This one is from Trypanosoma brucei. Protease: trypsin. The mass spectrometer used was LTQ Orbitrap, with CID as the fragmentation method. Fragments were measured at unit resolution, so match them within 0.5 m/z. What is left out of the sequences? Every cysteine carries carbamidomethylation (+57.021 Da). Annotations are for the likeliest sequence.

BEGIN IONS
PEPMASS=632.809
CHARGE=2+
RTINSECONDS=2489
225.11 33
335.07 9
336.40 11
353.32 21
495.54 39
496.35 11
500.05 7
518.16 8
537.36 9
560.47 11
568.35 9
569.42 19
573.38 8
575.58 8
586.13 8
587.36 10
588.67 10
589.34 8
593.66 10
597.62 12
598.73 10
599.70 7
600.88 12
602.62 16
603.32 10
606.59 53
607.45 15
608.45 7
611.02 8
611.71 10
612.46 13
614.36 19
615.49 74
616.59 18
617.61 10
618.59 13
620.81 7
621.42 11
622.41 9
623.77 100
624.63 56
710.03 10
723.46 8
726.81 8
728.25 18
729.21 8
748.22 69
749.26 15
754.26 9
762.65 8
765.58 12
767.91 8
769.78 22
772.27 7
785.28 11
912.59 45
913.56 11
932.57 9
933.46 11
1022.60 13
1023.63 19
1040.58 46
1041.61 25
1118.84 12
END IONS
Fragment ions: [(537.36, "y4"), (765.58, "y6"), (912.59, "y7"), (1040.58, "y8"), (589.34, "y9 2+"), (225.11, "b2"), (353.32, "b3"), (728.25, "b6"), (785.28, "b7"), (932.57, "b8"), (1022.60, "y8-H2O"), (1023.63, "y8-NH3"), (623.77, "precursor-H2O 2+"), (729.21, "b6 isotope"), (913.56, "y7 isotope"), (1041.61, "y8 isotope")]
Likeliest peptide: SHQFVEGFWK
Confidence: near certain
Other candidates: none close
Modified residues: none | Calculated monoisotopic mass: 1263.6037 Da | Share of listed intensity explained: 34% | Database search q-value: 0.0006